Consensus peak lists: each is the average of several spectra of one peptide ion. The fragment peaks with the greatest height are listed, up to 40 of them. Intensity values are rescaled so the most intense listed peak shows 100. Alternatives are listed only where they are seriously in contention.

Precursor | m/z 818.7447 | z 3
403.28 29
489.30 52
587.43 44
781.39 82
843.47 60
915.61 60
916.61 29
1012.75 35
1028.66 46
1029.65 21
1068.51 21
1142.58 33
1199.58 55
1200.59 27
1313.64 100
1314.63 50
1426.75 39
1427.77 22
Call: LPGYGVLTNIINGGLEC[+57.0215]GHGADAR (90%)
Molecular formula: C105H168N32O34S
Matched intensity: 100%
Bond coverage: 10 of 23
Assignments: 403.28 a4; 489.30 y5; 587.43 b6; 781.39 y23^3; 843.47 y8; 915.61 b9; 916.61 b9+i; 1012.75 y20^2; 1028.66 b10; 1029.65 b10+i; 1068.51 y10-NH3; 1142.58 y11; 1199.58 y12; 1200.59 y12+i; 1313.64 y13; 1314.63 y13+i; 1426.75 y14; 1427.77 y14+i

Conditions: The sample was sourced from Zea mays. Ion dissociation was performed by HCD. Fragment m/z values are accurate only to about 0.5.